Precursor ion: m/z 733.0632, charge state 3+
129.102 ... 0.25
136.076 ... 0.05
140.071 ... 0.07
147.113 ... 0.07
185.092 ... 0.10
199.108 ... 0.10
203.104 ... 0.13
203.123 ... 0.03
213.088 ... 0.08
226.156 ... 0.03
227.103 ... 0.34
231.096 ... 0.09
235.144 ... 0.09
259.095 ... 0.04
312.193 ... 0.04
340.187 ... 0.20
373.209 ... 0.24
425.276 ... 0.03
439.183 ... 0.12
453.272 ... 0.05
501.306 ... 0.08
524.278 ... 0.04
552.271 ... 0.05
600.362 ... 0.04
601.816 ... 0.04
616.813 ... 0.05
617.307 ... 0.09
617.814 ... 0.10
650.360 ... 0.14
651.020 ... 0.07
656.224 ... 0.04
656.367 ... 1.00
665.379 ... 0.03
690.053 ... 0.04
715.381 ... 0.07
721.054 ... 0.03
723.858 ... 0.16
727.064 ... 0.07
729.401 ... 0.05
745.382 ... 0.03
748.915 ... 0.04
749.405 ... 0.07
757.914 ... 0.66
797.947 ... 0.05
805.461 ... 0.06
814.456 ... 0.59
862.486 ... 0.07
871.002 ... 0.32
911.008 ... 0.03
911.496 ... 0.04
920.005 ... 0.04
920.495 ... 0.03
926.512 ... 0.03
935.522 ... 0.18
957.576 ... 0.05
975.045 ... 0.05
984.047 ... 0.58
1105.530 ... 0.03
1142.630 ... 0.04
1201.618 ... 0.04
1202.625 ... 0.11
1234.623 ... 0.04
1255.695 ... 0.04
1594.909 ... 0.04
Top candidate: ETPEIIGEENKTNLKKPEK
Match confidence: almost certain, 99%
Modified residues: none | Formula: C95H161N25O34 | Backbone bonds with an ion: 12 of 18 | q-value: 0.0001 | Source protein: Signal recognition particle receptor FtsY (ftsY, Q6LZE6) | Residues: 36-54 | Protein's organism: Methanococcus maripaludis | Order not shown by the fragments: N10-K11, T12-K15, P17-E18
Ions assigned: y1-H2O at 129.102; y1 at 147.113; internal TP at 199.108; a2 at 203.104; b2-H2O at 213.088; internal KP at 226.156; internal PE at 227.103; b2 at 231.096; internal EE at 259.095; internal PEI at 340.187; y3 at 373.209; b4-H2O at 439.183; internal PEII at 453.272; y4 at 501.306; b5-H2O at 552.271; y10²⁺ at 600.362; y11-NH3²⁺ at 656.367; y18³⁺ at 690.053; precursor-H2O³⁺ at 727.064; y12²⁺ at 729.401; y13-H2O²⁺ at 748.915; y13-NH3²⁺ at 749.405; y13²⁺ at 757.914; y14²⁺ at 814.456; y15-NH3²⁺ at 862.486; y15²⁺ at 871.002; y16-H2O²⁺ at 926.512; y16²⁺ at 935.522; y8 at 957.576; y17-H2O²⁺ at 975.045; y17²⁺ at 984.047

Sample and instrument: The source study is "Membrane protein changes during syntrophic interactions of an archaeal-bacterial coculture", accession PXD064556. The study covers Nitratidesulfovibrio vulgaris str. Hildenborough and Methanococcus maripaludis S2. Recorded for this sample: treatment: monoculture; material: whole cells; medium: CCMA medium, anaerobic, 37 °C; time: stationary phase. Proteins were subjected to digestion with trypsin. These are HCD spectra acquired on Orbitrap Exploris 480.